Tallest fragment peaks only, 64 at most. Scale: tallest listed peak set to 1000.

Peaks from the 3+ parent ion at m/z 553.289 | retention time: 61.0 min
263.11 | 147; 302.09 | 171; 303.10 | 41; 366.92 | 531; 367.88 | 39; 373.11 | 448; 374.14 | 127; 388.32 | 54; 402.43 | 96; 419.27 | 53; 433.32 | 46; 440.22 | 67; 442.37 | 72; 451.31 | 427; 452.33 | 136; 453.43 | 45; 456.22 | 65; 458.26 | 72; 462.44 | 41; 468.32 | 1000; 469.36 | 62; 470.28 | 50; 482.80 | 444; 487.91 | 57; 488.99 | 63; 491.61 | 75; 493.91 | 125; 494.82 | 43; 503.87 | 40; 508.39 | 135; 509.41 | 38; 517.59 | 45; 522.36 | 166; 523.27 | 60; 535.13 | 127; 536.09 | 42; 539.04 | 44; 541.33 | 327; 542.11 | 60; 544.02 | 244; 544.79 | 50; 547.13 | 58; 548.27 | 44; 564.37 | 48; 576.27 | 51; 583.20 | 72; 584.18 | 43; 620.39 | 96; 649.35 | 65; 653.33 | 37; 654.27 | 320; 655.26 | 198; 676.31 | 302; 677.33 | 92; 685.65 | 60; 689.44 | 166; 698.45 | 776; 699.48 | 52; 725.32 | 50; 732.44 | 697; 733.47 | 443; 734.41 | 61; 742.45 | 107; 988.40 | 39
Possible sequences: {"[TMTpro]-YADAGTVQEMLR": "confident, 99%"}
Calculated mass: 1656.8466 Da; Share of listed intensity explained: 29%; Backbone bonds with an ion: 7 of 11; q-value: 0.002; Measured neutral mass: 1656.845 Da; Order not shown by the fragments: A2-D3, G5-T6, Q8-E9, M10-L11
Assigned peaks: b_1 468.32 | b_7-H2O++ 482.80 | b_3 654.27 | y_5 676.31 | y_9-H2O++ 493.91 | b_11++ 742.45 | b_9++ 620.39 | y_5 13C 677.33 | b_6++ 442.37 | a_1 440.22 | b_1 13C 469.36 | y_6++ 388.32 | y_3 419.27 | b_4 725.32

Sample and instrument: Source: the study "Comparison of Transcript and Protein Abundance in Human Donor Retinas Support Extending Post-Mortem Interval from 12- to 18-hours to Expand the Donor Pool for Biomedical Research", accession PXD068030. The biological material was derived from Homo sapiens. Digest: trypsin. Mass spectrometer Orbitrap Eclipse, fragmentation CID. MS2 resolution: low (0.5 m/z tolerance).